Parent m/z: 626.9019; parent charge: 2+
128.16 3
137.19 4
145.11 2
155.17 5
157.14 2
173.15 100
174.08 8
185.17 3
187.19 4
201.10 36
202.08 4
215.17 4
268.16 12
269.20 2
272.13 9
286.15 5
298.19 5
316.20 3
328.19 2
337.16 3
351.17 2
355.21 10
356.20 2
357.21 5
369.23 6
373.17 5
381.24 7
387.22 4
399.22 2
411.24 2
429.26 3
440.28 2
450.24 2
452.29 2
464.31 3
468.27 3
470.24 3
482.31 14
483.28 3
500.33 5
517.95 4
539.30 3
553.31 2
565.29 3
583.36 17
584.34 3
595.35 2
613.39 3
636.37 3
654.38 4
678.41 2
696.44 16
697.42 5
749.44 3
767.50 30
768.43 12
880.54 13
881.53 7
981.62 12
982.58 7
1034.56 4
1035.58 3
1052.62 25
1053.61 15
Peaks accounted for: 155.17 y1 +K(+8); 268.16 y2 +L; 381.24 y3 +L; 482.31 y4 +T; 583.36 y5 +T; 696.44 y6 +I; 767.50 y7 +A; 880.54 y8 +L; 981.62 y9 +T; 1052.62 y10 +A; 201.10 b2 +SI; 272.13 b3 +A; 373.17 b4 +T; 464.31 y4-H2O; 565.29 y5-H2O; 678.41 y6-H2O; 749.44 y7-H2O; 1034.56 y10-H2O; 355.21 b4-H2O; 468.27 b5-H2O; 539.30 b6-H2O; 173.15 a2; 483.28 y4 13C; 584.34 y5 13C; 697.42 y6 13C; 768.43 y7 13C; 881.53 y8 13C; 982.58 y9 13C; 1053.61 y10 13C
What it could be:
- SIATLAITTLLK(+8) - high, 99%
Chemical formula: C51[13C]6H105N11[15N]2O17
Bonds covered: 10 of 11

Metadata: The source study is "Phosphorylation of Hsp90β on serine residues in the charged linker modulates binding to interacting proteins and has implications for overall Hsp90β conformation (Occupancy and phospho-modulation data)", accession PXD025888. Sample origin: Homo sapiens. Instrument: Orbitrap Fusion. Expect fragment mass errors of up to 0.5 m/z.